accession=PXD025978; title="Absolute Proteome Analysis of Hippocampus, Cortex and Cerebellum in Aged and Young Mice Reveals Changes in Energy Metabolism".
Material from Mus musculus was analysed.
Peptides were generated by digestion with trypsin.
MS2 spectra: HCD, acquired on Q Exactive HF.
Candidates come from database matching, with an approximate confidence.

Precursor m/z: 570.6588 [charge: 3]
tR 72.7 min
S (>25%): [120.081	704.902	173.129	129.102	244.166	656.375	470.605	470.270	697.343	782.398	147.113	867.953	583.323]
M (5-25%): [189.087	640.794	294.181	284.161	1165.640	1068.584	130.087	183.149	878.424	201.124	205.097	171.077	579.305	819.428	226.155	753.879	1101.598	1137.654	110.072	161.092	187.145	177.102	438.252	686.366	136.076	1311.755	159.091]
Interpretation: TSLPPISPGRYSPIPK 90%
Modified residues: none
Molecular formula: C79H128N20O22
Calculated monoisotopic mass: 1708.9512 Da
Precursor error: +2.0 ppm
Intensity explained: 49%
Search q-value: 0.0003
Protein match: Disks large homolog 2 (Dlg2, Q91XM9)
Measured neutral mass: 1708.955 Da
Residues whose order the peaks leave open: T1-S2, P5-I6, S7-I14
Ions assigned: 129.102 (y1-18), 130.087 (y1-17), 136.076 (Y immonium), 147.113 (y1), 161.092 (a2), 171.077 (b2-18), 189.087 (b2), 226.155 (y2-18), 244.166 (y2), 284.161 (b3-18), 470.270 (y13(3+)), 470.605 (y13(3+) 13C), 656.375 (y12(2+)), 704.902 (y13(2+)), 1101.598 (y10), 1311.755 (y12)